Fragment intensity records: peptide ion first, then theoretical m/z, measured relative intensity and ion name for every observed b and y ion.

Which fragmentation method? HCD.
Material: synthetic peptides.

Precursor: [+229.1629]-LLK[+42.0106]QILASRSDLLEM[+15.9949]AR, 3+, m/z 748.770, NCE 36
175.119 : 65 y1
246.156 : 24 y2
313.726 : 34 b3++
343.254 : 54 b1
377.755 : 30 b4++
393.191 : 9 y3
434.297 : 14 b5++
456.338 : 29 b2
490.839 : 4 b6++
522.234 : 3 y4
526.357 : 3 b7++
553.785 : 1 y9++
626.444 : 41 b3
632.819 : 2 y11++
635.318 : 4 y5
647.924 : 13 b9++
691.440 : 4 b10++
748.954 : 100 b11++
754.502 : 63 b4
805.496 : 25 b12++
862.038 : 21 b13++
867.586 : 24 b5
894.985 : 2 y15++
926.559 : 39 b14++
950.461 : 4 y8
980.671 : 9 b6
1000.077 : 2 b15++
1035.595 : 5 b16++
1051.708 : 5 b7
1138.740 : 3 b8

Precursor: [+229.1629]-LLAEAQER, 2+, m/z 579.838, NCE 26
175.119 : 100 y1
304.162 : 5 y2
343.254 : 69 b1
432.220 : 3 y3
456.338 : 38 b2
503.257 : 82 y4
527.375 : 24 b3
632.300 : 12 y5
656.418 : 84 b4
703.337 : 33 y6
727.455 : 28 b5
816.421 : 51 y7
855.514 : 23 b6
984.556 : 42 b7

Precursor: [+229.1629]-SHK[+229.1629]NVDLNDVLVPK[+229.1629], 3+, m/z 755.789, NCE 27
237.168 : 1 y2++
317.202 : 3 b1
376.276 : 8 y1
406.263 : 3 b3++
454.261 : 2 b2
463.285 : 3 b4++
473.328 : 100 y2
512.819 : 9 b5++
570.332 : 46 b6++
572.397 : 19 y3
626.874 : 12 b7++
683.896 : 11 b8++
685.481 : 18 y4
741.409 : 77 b9++
784.549 : 10 y5
790.943 : 49 b10++
847.486 : 49 b11++
897.020 : 46 b12++
899.576 : 2 y6
1013.619 : 2 y7
1126.703 : 6 y8

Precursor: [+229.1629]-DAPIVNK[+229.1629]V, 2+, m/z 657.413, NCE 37
345.197 : 100 b1
416.234 : 78 b2
449.800 : 3 y6++
475.344 : 19 y2
485.318 : 2 y7++
513.287 : 17 b3
589.387 : 45 y3
598.874 : 24 b7++
626.371 : 37 b4
688.456 : 33 y4
725.440 : 26 b5
801.540 : 7 y5
839.482 : 13 b6
898.592 : 54 y6
969.629 : 28 y7

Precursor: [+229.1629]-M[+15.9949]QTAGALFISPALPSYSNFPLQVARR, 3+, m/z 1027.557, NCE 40
175.119 : 65 y1
331.220 : 5 y2
377.206 : 12 b1
402.257 : 5 y3
420.264 : 15 y7++
493.798 : 8 y8++
505.264 : 7 b2
550.820 : 3 y9++
594.336 : 7 y10++
606.312 : 10 b3
629.384 : 7 y5
675.867 : 8 y11++
677.349 : 12 b4
719.383 : 3 y12++
734.370 : 33 b5
767.910 : 50 y13++
805.408 : 100 b6
824.452 : 13 y14++
839.521 : 20 y7
908.497 : 28 y16++
918.492 : 82 b7
952.013 : 13 y17++
986.589 : 10 y8
1008.555 : 7 y18++
1065.560 : 38 b8
1082.089 : 7 y19++
1100.632 : 5 y9
1138.631 : 5 y20++
1174.150 : 3 y21++
1178.644 : 12 b9
1187.664 : 10 y10
1202.660 : 23 y22++
1238.179 : 17 y23++
1265.676 : 8 b10
1288.703 : 7 y24++
1350.728 : 5 y11
1352.732 : 7 y25++
1437.760 : 3 y12
1534.812 : 30 y13
1815.986 : 3 y16

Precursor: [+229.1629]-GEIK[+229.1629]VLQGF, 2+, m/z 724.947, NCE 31
166.086 : 2 y1
287.192 : 3 b1
351.166 : 3 y3
416.234 : 11 b2
443.792 : 14 b4++
464.250 : 1 y4
493.326 : 33 b5++
529.318 : 6 b3
549.868 : 60 b6++
613.897 : 100 b7++
642.408 : 33 b8++
886.576 : 4 b4
920.577 : 6 y6
985.645 : 5 b5
1033.661 : 5 y7
1098.729 : 5 b6

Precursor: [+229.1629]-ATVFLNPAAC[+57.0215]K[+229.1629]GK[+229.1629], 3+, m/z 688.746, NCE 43
301.207 : 62 b1
376.276 : 35 y1
395.781 : 6 y3++
402.255 : 97 b2
433.297 : 40 y2
475.797 : 6 y4++
501.323 : 100 b3
511.315 : 8 y5++
595.360 : 29 y7++
648.392 : 99 b4
652.381 : 6 y8++
761.476 : 35 b5
782.458 : 4 y10++
790.555 : 7 y3
875.519 : 33 b6
950.586 : 12 y4
1021.623 : 11 y5
1043.609 : 3 b8
1092.660 : 4 y6
1189.713 : 13 y7

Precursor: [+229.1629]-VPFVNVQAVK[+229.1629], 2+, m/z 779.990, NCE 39
329.239 : 100 b1
376.276 : 34 y1
426.291 : 3 b2
475.344 : 15 y2
546.381 : 17 y3
573.360 : 6 b3
615.874 : 2 y9++
672.428 : 4 b4
674.440 : 14 y4
773.508 : 5 y5
786.471 : 5 b5
885.540 : 3 b6
887.551 : 9 y6
986.620 : 4 y7
1013.598 : 3 b7
1084.635 : 2 b8
1133.688 : 2 y8
1183.704 : 1 b9
1230.741 : 24 y9

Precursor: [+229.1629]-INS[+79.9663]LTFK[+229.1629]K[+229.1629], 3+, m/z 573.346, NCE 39
343.254 : 86 b1
367.270 : 24 y2++
376.276 : 66 y1
440.805 : 52 y3++
457.297 : 47 b2
491.328 : 46 y4++
547.871 : 100 y5++
671.880 : 4 b7++
981.650 : 10 y4

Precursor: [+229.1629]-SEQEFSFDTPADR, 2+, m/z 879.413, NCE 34
175.119 : 54 y1
290.146 : 3 y2
317.202 : 11 b1
446.245 : 19 b2
458.236 : 18 y4
559.283 : 100 y5
574.303 : 14 b3
674.310 : 4 y6
703.346 : 23 b4
821.379 : 3 y7
850.414 : 13 b5
908.411 : 6 y8
937.446 : 11 b6
1055.479 : 8 y9
1084.515 : 4 b7
1184.522 : 3 y10
1199.542 : 49 b8
1300.589 : 8 b9
1312.580 : 5 y11
1441.623 : 3 y12
1583.706 : 6 b12

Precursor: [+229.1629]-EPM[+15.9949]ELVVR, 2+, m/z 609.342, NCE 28
175.119 : 76 y1
274.187 : 7 y2
359.213 : 100 b1
373.256 : 5 y3
430.239 : 4 y7++
456.266 : 6 b2
486.340 : 31 y4
603.301 : 5 b3
615.382 : 11 y5
732.344 : 25 b4
845.428 : 14 b5
859.471 : 17 y7
944.496 : 12 b6
1043.564 : 6 b7

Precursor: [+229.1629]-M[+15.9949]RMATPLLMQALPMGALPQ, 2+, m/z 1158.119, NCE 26
147.076 : 4 y1
244.129 : 69 y2
357.213 : 11 y3
485.272 : 1 y5
664.347 : 1 b3
709.880 : 3 b10++
713.365 : 34 y7
735.384 : 2 b4
745.398 : 13 b11++
801.940 : 34 b12++
826.449 : 5 y8
836.432 : 7 b5
850.467 : 2 b13++
915.987 : 7 b14++
944.498 : 7 b15++
980.016 : 47 b16++
1025.545 : 1 y10
1036.558 : 100 b17++
1046.569 : 1 b7
1085.084 : 3 b18++
1290.693 : 2 b9
1418.752 : 2 b10
1479.806 : 1 y14
1489.789 : 2 b11
1602.873 : 14 b12